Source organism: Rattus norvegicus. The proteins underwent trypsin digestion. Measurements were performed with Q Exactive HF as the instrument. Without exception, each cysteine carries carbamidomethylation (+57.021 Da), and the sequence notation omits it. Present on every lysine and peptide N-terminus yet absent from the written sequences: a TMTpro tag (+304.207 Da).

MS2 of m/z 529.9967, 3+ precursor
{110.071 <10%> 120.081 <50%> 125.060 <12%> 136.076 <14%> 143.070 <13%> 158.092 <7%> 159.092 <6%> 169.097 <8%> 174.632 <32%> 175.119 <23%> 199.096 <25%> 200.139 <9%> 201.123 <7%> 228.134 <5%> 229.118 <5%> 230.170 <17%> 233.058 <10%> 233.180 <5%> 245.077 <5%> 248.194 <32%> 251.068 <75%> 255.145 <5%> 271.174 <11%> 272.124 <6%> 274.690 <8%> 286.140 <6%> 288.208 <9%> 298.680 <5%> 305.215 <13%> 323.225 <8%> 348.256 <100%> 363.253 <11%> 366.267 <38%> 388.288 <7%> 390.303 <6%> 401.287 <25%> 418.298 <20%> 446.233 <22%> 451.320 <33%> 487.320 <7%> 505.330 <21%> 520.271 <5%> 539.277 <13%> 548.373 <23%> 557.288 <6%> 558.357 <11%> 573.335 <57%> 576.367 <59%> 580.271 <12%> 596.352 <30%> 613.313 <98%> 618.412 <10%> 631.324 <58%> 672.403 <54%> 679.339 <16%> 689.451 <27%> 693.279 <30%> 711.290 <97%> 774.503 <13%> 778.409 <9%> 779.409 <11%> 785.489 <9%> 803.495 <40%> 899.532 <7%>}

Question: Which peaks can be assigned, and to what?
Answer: y1-NH3 (158.09); y1 (175.12); y2-NH3 (271.17); int VGD (272.12); int GDL (286.14); whole tag (305.22); a1 (390.30); y3 (401.29); b1 (418.30); b2-H2O (487.32); b2 (505.33); a3 (548.37); b3-H2O (558.36); y5 (573.34); b3 (576.37); y6 (672.40); b4 (689.45); y7 (785.49); b5 (803.50); y8 (899.53)

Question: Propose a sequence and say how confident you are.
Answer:
1. ISALNIVGDLLR (secure, 99%)